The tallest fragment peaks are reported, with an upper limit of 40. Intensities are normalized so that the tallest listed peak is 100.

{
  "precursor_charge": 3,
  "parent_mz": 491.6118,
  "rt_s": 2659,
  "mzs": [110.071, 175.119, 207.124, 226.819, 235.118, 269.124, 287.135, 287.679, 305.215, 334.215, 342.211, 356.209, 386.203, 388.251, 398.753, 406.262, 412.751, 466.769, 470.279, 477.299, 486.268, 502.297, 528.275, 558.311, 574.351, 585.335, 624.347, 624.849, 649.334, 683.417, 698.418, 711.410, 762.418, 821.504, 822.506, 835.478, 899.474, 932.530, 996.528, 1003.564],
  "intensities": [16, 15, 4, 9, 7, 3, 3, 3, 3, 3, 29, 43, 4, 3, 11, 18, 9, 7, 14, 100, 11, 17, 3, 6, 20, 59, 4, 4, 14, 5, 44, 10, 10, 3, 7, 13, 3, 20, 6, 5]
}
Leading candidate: [+304.2071]-TAPHIM[+15.9949]VVER (confidence 99%)
Modifications: a TMTpro tag on the N-terminus and oxidation on M6
Monoisotopic mass: 1471.8142 Da
Error: -0.4 ppm
Explained intensity: 84%
Bond coverage: 8 of 9
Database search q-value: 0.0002
Identified fragments: 110.07 -> H immonium; 175.12 -> y_1; 207.12 -> int(PH-CO); 235.12 -> int(PH); 287.14 -> y_2-NH3; 305.22 -> tag ion; 356.21 -> b_4^2+; 386.20 -> y_3-NH3; 406.26 -> b_1; 412.75 -> b_5^2+; 470.28 -> prec-CH4SO^3+; 477.30 -> b_2; 486.27 -> b_6^2+; 502.30 -> y_4; 574.35 -> b_3; 585.34 -> b_8^2+; 649.33 -> y_5; 683.42 -> a_4; 698.42 -> y_6-CH4SO; 711.41 -> b_4; 762.42 -> y_6; 835.48 -> y_7-CH4SO; 899.47 -> y_7; 932.53 -> y_8-CH4SO; 996.53 -> y_8; 1003.56 -> y_9-CH4SO

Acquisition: Digested with trypsin. Mass spectrometer: Orbitrap Fusion Lumos.